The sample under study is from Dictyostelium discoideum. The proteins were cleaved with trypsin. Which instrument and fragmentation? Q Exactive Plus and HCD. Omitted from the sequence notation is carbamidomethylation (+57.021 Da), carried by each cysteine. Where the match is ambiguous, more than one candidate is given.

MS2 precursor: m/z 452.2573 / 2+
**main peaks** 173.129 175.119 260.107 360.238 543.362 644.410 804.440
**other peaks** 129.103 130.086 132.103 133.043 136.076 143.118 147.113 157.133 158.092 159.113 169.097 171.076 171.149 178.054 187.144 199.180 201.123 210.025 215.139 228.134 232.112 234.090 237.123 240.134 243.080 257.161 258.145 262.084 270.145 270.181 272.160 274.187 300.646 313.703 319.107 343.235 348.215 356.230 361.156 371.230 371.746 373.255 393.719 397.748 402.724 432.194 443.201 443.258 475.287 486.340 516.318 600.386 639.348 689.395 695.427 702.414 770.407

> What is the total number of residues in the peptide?
Residue count: 8.

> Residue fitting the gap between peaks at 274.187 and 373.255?
A residue mass of 99.068, that of valine (V), matches the observed gap of 99.068.

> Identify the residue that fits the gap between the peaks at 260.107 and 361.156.
Measured gap 101.049 versus residue mass 101.048: a match to threonine (T).

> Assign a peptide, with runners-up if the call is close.
VCTGLVVR 0.99

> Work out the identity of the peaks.
immonium C(cam) 133.04 | y1-NH3 158.09 | y1 175.12 | a2 232.11 | int CT-CO 234.09 | y2-NH3 257.16 | b2 260.11 | int CT 262.08 | int GLV 270.18 | int TGL 272.16 | y2 274.19 | y6-H2O++ 313.70 | int CTG 319.11 | y3-NH3 356.23 | b3 361.16 | int TGLV 371.23 | y3 373.26 | y7-H2O++ 393.72 | y7++ 402.72 | int CTGL 432.19 | y4 486.34 | y5 543.36 | y6 644.41 | y7 804.44

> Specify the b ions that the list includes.
b2 and b3.

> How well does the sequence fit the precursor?
The theoretical m/z is 452.2577, which gives an error of -0.8 ppm.

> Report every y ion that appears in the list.
y1, y2, y3, y4, y5, y6 and y7.